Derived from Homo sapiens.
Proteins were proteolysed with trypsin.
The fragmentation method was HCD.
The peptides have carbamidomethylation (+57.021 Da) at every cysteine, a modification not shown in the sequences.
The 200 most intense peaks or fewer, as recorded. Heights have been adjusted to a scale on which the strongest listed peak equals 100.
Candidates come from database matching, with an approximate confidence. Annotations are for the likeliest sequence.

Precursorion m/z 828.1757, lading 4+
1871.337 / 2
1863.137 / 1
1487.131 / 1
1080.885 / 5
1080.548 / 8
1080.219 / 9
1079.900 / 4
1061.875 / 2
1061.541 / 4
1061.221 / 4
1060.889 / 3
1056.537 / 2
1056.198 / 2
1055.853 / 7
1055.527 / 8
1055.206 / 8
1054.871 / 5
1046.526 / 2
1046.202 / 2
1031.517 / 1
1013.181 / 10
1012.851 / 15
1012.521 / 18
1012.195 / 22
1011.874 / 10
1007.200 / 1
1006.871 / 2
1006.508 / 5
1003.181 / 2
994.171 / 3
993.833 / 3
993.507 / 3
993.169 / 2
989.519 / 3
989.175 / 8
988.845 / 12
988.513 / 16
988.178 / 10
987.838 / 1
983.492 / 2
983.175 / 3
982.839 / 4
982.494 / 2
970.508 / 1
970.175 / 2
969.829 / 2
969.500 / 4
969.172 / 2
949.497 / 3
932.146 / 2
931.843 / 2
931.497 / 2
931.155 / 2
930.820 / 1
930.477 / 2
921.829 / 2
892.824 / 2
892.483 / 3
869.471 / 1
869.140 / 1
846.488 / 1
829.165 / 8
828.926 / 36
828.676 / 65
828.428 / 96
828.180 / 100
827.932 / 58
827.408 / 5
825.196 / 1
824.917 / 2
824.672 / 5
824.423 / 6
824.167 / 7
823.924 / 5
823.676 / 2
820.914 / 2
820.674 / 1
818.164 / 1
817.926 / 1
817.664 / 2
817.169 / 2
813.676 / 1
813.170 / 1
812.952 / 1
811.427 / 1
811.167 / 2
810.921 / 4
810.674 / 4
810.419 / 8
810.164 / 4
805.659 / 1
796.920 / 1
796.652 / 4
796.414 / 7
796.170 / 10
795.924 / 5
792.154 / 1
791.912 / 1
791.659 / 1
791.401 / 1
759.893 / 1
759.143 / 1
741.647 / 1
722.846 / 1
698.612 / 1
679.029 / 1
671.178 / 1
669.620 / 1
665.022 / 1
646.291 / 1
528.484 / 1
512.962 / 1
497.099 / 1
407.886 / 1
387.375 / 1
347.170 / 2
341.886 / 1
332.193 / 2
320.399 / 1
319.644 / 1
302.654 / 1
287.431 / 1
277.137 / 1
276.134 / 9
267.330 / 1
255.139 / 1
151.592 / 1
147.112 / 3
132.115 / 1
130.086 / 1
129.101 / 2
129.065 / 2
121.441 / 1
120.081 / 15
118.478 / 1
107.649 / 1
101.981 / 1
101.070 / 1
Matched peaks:
a2: 101.070
imm(F): 120.081
b2: 129.065
y1-H2O: 129.101
y1-NH3: 130.086
y1: 147.112
b3: 276.134
b3 isotope: 277.137
y3: 332.193
b4: 347.170
y19 3+: 679.029
y14 2+: 791.401
parent-H2O 4+: 823.676
parent-NH3 4+: 823.924
parent-NH3 4+ isotope: 824.167
parent-NH3 4+ 2nd isotope: 824.423
parent-NH3 4+ 3rd isotope: 824.672
y24 3+: 869.140
y24 3+ isotope: 869.471
y26 3+: 931.155
y26 3+ isotope: 931.497
y18 2+: 969.500
b20-H2O 2+: 982.494
y29 3+: 1012.195
y29 3+ isotope: 1012.521
y29 3+ 2nd isotope: 1012.851
y29 3+ 3rd isotope: 1013.181
y31 3+: 1080.219
y31 3+ isotope: 1080.548
y31 3+ 2nd isotope: 1080.885
Peptide: AGFAGDDAPRAVFPSIVGRPRHQ[+0.9840]GVMVGMGQK
Confidence: 0.50
Alternatives: AGFAGDDAPRAVFPSIVGRPRHQGVMVGMGQK with an M+1 precursor - 0.35; AGFAGDDAPRAVFPSIVGRPRHQGVMVGMGQ[+0.9840]K - 0.05
Precursor neutral mass: 3308.674 Da